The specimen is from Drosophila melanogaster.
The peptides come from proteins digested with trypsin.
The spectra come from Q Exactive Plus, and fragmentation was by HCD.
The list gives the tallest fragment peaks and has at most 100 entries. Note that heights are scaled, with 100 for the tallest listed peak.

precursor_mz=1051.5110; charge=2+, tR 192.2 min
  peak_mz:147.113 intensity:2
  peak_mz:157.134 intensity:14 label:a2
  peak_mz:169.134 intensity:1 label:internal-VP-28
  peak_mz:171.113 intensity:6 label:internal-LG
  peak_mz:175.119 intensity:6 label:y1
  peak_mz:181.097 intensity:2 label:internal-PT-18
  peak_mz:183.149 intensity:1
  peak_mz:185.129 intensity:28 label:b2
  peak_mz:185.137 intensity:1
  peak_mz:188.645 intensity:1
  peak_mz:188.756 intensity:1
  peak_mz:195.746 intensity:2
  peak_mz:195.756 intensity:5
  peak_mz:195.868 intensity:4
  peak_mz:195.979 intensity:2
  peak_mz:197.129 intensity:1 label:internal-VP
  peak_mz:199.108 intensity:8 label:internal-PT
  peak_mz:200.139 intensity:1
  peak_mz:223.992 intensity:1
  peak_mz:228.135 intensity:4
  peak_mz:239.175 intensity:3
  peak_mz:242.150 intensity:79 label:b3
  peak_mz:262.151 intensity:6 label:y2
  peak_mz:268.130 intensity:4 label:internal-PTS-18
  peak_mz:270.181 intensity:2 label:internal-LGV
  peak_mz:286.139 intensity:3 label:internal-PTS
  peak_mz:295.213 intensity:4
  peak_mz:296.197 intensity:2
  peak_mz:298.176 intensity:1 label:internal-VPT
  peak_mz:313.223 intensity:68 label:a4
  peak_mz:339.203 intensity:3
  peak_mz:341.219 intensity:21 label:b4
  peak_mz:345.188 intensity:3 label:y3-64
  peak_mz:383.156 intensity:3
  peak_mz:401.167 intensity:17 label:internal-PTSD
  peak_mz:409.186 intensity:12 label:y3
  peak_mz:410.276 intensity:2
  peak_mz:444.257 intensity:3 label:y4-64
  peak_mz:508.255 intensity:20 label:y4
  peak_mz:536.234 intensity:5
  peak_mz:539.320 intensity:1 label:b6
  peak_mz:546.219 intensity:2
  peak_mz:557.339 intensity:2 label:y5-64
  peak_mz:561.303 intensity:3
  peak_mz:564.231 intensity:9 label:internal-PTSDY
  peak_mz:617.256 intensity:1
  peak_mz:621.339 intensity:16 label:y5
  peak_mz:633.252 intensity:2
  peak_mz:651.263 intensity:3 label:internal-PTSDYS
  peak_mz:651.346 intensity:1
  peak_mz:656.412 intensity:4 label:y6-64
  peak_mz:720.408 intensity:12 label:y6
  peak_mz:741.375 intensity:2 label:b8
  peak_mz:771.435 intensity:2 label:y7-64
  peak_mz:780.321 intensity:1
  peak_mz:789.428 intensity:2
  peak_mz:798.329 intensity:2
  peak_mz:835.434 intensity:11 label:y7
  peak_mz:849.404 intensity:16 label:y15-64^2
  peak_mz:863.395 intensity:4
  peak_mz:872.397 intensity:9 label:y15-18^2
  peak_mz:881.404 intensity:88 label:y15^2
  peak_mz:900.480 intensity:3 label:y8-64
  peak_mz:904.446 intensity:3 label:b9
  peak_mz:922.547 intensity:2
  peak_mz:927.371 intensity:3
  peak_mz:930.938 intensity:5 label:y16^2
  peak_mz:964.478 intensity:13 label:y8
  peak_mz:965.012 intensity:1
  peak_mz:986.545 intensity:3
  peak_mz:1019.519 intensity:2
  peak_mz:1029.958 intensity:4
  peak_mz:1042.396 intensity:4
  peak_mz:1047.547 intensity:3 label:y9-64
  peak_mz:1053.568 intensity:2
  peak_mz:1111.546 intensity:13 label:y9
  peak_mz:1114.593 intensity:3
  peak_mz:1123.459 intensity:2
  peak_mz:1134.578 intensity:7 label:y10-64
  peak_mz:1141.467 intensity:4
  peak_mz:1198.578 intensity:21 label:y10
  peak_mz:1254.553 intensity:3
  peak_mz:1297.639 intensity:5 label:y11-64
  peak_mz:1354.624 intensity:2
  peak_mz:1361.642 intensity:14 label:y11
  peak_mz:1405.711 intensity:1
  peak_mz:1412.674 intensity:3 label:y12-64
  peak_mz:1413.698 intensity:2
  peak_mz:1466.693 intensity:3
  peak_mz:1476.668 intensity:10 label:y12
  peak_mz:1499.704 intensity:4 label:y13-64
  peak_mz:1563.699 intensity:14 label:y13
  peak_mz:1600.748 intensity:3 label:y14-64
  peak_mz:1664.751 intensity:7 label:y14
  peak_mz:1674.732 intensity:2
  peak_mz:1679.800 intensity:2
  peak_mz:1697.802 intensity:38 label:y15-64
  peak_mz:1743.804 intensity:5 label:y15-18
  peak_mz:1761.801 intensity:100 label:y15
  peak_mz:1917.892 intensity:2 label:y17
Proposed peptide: ALGVPTSDYSFEDVIVM[+15.9949]SR
P(correct): 0.99
Modified residues: oxidation on M17; Calculated mass: 2101.0038 Da; Explained intensity: 87%; Bonds covered: 17 of 18; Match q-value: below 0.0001; From protein: Lysophosphatidylcholine acyltransferase (LPCAT, Q0KHU5); Position in protein: 325-343